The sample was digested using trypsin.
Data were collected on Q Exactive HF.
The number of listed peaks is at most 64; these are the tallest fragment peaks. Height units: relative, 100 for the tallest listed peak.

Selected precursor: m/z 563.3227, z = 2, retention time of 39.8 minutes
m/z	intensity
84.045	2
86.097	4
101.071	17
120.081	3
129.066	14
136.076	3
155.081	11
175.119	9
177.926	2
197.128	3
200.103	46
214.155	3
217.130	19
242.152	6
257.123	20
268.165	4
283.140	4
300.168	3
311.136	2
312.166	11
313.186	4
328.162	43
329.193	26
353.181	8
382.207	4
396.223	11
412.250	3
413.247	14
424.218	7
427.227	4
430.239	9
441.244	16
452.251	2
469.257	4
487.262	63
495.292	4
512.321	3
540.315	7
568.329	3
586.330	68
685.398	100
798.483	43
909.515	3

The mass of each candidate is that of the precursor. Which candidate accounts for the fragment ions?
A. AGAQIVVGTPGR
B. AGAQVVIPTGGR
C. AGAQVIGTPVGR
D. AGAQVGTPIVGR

Choice A, AGAQIVVGTPGR. Matching b and y ions: 12 for A, 7 for B, 8 for C and 6 for D.

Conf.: high, 99%
Assignments: 685.40 = y7; 586.33 = y6; 487.26 = y5; 200.10 = b3; 328.16 = b4; 798.48 = y8; 329.19 = y3; 257.12 = int(GAQ); 101.07 = a2; 441.24 = b5; 129.07 = b2; 312.17 = y3-17; 155.08 = int(PG); 175.12 = y1; 430.24 = y4; 540.32 = b6; 424.22 = b5-17; 242.15 = int(QI); 86.10 = L/I immonium; 313.19 = int(AQI); 469.26 = y5-18; 300.17 = a4; 512.32 = a6; 909.52 = y9-17; 214.16 = int(QI-28); 311.14 = b4-17; 84.05 = Q-17 immonium